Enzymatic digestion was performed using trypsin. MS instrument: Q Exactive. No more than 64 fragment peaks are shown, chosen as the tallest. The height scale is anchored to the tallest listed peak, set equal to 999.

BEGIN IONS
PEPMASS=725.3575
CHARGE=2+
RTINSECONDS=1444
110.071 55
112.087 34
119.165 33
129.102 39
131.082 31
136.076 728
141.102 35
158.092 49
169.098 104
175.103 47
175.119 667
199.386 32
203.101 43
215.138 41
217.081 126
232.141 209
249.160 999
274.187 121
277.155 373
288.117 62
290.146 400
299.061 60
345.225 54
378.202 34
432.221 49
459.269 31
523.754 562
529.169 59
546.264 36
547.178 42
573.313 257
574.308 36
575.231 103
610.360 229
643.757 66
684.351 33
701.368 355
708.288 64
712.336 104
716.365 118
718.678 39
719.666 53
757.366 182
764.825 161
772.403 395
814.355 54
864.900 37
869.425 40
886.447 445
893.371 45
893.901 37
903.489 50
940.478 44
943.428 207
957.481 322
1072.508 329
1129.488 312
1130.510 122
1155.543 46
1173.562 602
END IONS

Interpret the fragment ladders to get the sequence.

Taking the precursor at m/z 725.3575 with its charge of 2+, we get a neutral mass of 1448.700 Da.

Here is the y series, read from the C-terminus and starting from water plus a proton (19.018):
y1 175.119: +156.101 = R
y2 274.187: +99.068 = V
y3 345.225: +71.038 = A
y4 459.269: +114.044 = N
y5 573.313: +114.044 = N
y6 701.368: +128.055 = Q
y7 772.403: +71.035 = A
y8 886.447: +114.044 = N
y9 957.481: +71.034 = A
y10 1072.508: +115.027 = D
y11 1173.562: +101.054 = T
What remains between the final y ion and the whole peptide (MH+)? 276.15 = maybe L/I + Y; order not shown

In the b series, reading runs from the N-terminus and begins at a proton (1.007):
b2 277.155: +276.148 = maybe L/I + Y; order not shown
b3 378.202: +101.047 = T

These singly charged ions give only part of the sequence: <gap 276.148>TDANAQNNAVR.

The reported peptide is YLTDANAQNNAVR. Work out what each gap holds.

YL accounts for the 276.148 gap (calc. 276.147).
Its calculated mass is 1448.701 Da, and the precursor gives 1448.700.

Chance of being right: 99%
Peaks accounted for:
112.087 imm(R-NH3)
136.076 imm(Y)
158.092 y1-NH3
175.119 y1
215.138 int(LT)
217.081 int(TD)
249.160 a2
274.187 y2
277.155 b2
288.117 int(TDA)
345.225 y3
378.202 b3
459.269 y4
573.313 y5
684.351 y6-NH3
701.368 y6
772.403 y7
869.425 y8-NH3
886.447 y8
957.481 y9
1072.508 y10
1155.543 y11-H2O
1173.562 y11